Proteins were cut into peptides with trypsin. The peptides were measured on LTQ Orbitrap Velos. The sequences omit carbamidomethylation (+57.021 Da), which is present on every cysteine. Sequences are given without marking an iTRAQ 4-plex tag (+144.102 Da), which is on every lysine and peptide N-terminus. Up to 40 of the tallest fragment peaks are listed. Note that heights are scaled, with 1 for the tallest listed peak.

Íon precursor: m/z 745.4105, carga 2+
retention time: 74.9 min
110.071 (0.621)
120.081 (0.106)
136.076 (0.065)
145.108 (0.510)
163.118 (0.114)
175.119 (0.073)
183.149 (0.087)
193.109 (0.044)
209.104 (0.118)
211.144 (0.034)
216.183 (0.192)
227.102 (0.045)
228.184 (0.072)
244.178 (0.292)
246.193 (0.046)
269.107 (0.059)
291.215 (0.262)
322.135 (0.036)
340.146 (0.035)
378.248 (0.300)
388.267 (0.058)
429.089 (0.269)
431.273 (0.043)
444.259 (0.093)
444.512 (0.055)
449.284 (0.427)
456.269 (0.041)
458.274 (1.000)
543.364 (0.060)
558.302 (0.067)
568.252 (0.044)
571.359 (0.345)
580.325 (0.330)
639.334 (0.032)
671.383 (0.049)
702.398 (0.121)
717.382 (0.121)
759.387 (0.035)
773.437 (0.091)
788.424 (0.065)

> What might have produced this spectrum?
VVDLMAHMASK
Certainty: 0.99

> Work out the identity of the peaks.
{"110.071": "H immonium", "145.108": "whole tag", "209.104": "int AH", "216.183": "a1", "244.178": "b1", "269.107": "int HM", "291.215": "y1", "340.146": "int MAH", "378.248": "y2", "431.273": "y3-H2O", "449.284": "y3", "458.274": "b3", "543.364": "a4", "571.359": "b4", "580.325": "y4", "702.398": "b5", "717.382": "y5", "773.437": "b6", "788.424": "y6"}

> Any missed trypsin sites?
The peptide contains none.